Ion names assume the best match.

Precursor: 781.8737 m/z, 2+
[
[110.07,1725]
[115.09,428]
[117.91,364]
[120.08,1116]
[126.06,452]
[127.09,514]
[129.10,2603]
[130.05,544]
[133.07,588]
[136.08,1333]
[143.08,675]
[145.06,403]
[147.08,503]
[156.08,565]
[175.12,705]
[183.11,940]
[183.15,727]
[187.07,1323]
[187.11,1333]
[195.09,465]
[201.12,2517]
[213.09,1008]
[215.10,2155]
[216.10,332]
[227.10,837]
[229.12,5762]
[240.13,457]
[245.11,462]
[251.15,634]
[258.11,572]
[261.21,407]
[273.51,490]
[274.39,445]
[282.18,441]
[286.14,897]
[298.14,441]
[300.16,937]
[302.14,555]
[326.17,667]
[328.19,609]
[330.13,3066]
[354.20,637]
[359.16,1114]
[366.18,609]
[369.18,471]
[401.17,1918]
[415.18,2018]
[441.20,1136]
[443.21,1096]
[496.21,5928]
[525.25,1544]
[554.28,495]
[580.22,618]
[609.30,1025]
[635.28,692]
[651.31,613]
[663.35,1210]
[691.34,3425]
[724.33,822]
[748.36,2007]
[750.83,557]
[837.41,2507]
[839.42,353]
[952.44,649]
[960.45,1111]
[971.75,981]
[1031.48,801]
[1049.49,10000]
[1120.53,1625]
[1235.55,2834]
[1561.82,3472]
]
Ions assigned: {"302.14": "y3 +PDA", "359.16": "y4 +G", "496.21": "y5 +H", "609.30": "y6 +I", "724.33": "y7 +D", "837.41": "y8 +I", "952.44": "y9 +D", "1049.49": "y10 +P", "525.25": "y10 2+", "1120.53": "y11 +A", "1235.55": "y12 +D", "229.12": "b2 +ID", "328.19": "b3 +V", "443.21": "b4 +D", "839.42": "b8", "187.07": "y2-H2O", "1031.48": "y10-H2O", "201.12": "a2", "187.11": "internal-DV-CO", "195.09": "internal-HG", "213.09": "internal-PD", "215.10": "internal-DV", "251.15": "internal-IH", "286.14": "internal-VDA", "326.17": "internal-PDI", "330.13": "internal-DVD", "366.18": "internal-DIH", "401.17": "internal-DVDA", "441.20": "internal-PDID", "554.28": "internal-PDIDI", "691.34": "internal-PDIDIH", "110.07": "Imm-H"}
Peptide: IDVDAPDIDIHGPDA
Estimated probability: 0.99
Modified residues: none; Elemental formula: C67H103N17O26; Theoretical neutral mass: 1561.7260 Da; Precursor error: +4.4 ppm; Backbone bonds with an ion: 11 of 14; Protein match: Neuroblast differentiation-associated protein AHNAK (AHNAK, Q09666); Protein's organism: Homo sapiens; Neutral mass: 1561.733 Da

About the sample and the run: The sample derives from Homo sapiens. The study characterizes the low molecular weight peptidome of human wound fluids (sterile acute drainage fluid after mastectomy, and dressing fluid from non-infected and infected facial skin graft wounds) to find biomarkers and antimicrobial peptides. Experimental condition: material: wound fluid; method: Q Exactive HF-X, label free, data-dependent acquisition. Keep in mind that nobody digested this sample with a protease before measuring it.